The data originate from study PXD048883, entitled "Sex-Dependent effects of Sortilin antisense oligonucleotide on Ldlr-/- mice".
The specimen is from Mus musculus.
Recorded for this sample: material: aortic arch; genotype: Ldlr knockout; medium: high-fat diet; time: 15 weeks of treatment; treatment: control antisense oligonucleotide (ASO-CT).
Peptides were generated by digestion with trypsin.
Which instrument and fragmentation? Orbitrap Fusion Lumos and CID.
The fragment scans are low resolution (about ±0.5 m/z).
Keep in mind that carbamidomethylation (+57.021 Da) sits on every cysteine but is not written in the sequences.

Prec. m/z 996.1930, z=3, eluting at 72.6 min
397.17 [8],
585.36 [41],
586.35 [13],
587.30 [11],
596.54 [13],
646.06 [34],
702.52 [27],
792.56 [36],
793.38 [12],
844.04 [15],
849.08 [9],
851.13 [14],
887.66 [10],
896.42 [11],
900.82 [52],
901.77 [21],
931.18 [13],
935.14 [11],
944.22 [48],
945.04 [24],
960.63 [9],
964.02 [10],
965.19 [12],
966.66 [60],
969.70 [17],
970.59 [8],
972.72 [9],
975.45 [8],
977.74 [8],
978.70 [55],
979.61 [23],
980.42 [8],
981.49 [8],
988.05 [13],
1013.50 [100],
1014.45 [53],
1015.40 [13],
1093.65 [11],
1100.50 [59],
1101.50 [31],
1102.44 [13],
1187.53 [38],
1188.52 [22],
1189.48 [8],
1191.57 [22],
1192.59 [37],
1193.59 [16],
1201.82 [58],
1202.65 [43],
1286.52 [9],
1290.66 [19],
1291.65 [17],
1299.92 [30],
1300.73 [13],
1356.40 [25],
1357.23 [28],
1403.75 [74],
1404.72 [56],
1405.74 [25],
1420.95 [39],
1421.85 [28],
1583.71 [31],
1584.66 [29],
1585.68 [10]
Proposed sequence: ASALSEHISPVVVIPAEVSSPDSEPVLEK
Confidence: 0.90
Close rivals: n/a
Modified residues: none
Formula: C132H216N32O46
Precursor error: +0.8 ppm
Backbone bonds with an ion: 14 of 28
From protein: Huntingtin-interacting protein 1 (Hip1, Q8VD75)
Protein positions: 301-329
Organism: Mus musculus
Order not shown by the fragments: S2-S9, P10-V12, P15-E17, P21-D22, S23-E24, P25-V26
What each peak is: {"585.36": "y5", "1013.50": "y9", "1100.50": "y10", "1187.53": "y11", "1286.52": "y12", "1583.71": "y15", "792.56": "y15++", "849.08": "y16++", "972.72": "y28+++", "896.42": "b9", "1191.57": "b12", "596.54": "b12++", "1290.66": "b13", "646.06": "b13++", "1403.75": "b14", "702.52": "b14++", "851.13": "b17++", "900.82": "b18++", "944.22": "b19++", "1093.65": "b22++", "1201.82": "b24++", "1299.92": "b26++", "1356.40": "b27++", "1420.95": "b28++", "975.45": "b10-H2O", "935.14": "b19-H2O++", "978.70": "b20-H2O++", "1192.59": "b24-H2O++", "586.35": "y5 isotope", "1014.45": "y9 isotope", "1101.50": "y10 isotope", "1188.52": "y11 isotope", "1291.65": "b13 isotope", "1404.72": "b14 isotope", "1584.66": "y15 isotope"}